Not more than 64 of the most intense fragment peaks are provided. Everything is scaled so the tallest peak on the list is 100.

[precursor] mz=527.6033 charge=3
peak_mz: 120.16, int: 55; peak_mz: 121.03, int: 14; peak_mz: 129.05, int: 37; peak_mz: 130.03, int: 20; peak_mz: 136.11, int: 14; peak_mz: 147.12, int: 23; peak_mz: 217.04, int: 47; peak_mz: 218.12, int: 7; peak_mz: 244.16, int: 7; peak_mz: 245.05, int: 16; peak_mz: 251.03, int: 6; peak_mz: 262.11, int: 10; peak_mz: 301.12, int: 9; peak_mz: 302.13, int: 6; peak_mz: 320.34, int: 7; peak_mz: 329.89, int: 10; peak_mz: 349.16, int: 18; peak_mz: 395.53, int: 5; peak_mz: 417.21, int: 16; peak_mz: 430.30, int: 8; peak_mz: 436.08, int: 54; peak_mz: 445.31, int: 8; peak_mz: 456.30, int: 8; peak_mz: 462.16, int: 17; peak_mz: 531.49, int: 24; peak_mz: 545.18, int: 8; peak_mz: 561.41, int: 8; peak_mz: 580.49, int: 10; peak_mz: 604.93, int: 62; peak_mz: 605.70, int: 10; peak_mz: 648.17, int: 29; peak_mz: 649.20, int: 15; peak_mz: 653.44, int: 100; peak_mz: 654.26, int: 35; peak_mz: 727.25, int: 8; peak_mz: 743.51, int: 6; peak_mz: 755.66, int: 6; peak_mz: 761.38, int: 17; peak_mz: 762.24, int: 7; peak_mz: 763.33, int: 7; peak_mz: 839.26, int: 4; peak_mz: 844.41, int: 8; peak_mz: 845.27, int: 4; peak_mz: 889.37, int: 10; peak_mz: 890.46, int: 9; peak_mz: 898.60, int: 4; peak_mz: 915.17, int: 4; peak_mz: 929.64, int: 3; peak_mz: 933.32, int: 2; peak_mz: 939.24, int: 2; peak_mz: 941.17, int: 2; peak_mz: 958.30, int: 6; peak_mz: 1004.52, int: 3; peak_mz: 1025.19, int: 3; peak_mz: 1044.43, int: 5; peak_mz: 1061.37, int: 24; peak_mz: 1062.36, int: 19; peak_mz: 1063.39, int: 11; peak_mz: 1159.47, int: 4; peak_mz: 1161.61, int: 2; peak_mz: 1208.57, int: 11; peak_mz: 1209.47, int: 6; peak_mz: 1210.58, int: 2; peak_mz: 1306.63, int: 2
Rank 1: AGFPFGDKLGEISDK
Match confidence: 0.99
Theoretical neutral mass: 1579.7882 Da; Mass error: -0.1 ppm; Stretches of unproven order: A1-G2, G10-E11
Peak assignments:
120.16 immonium F
129.05 b2
147.12 y1
244.16 y2-18
245.05 y2-17
262.11 y2
349.16 y3
436.08 y12(3+)
462.16 y4
531.49 y10(2+)
604.93 y11(2+)
648.17 y6
649.20 y6 M+1
653.44 y12(2+)
727.25 y13(2+)
761.38 y7
762.24 y7 M+1
889.37 y8
933.32 b9
1004.52 y9
1061.37 y10
1062.36 y10 M+1
1208.57 y11
1209.47 y11 M+1

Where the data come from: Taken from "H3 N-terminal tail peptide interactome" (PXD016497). In terms of species, the sample is from Xenopus laevis. Conditions of this sample: material: egg extract; extract: biotinylated H3.3 N-terminal tail peptide pull-down, streptavidin beads. Digested with trypsin. The spectra come from Orbitrap Fusion, and fragmentation was by HCD. Fragment masses are of low resolution, good to about 0.5 m/z.